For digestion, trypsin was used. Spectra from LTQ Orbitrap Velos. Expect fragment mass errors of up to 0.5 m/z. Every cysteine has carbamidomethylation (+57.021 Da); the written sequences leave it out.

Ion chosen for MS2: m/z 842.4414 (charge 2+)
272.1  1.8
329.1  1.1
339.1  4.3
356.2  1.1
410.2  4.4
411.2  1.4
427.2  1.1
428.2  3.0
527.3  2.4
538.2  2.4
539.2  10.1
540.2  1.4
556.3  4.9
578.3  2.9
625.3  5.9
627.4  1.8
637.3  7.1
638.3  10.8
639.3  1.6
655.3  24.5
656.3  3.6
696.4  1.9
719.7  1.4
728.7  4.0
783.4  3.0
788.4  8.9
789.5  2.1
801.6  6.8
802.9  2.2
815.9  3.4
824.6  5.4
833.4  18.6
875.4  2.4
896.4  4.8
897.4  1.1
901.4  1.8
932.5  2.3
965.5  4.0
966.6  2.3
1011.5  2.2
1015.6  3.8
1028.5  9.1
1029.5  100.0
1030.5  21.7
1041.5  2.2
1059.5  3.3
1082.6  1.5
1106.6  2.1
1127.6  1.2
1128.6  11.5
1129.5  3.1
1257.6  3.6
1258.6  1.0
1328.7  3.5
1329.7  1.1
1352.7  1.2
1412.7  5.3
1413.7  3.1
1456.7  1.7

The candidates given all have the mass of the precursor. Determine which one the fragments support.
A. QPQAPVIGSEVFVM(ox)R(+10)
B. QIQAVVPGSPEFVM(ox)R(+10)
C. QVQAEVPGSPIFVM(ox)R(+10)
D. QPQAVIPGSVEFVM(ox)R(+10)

Option C, QVQAEVPGSPIFVM(ox)R(+10).

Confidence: 99%
Peak identities:
  339.1 b3-NH3
  356.2 b3
  410.2 b4-NH3
  411.2 b4-NH3 isotope
  427.2 b4
  538.2 b5-H2O
  539.2 b5-NH3
  540.2 b5-NH3 isotope
  556.3 b5
  578.3 y4
  637.3 b6-H2O
  638.3 b6-NH3
  639.3 b6-NH3 isotope
  655.3 b6
  656.3 b6 isotope
  788.4 y6
  789.5 y6 isotope
  833.4 p-H2O(2+)
  875.4 y7
  896.4 b9
  897.4 b9 isotope
  932.5 y8
  965.5 a10
  1011.5 y9-H2O
  1029.5 y9
  1030.5 y9 isotope
  1106.6 b11
  1128.6 y10
  1129.5 y10 isotope
  1257.6 y11
  1258.6 y11 isotope
  1328.7 y12
  1329.7 y12 isotope
  1352.7 b13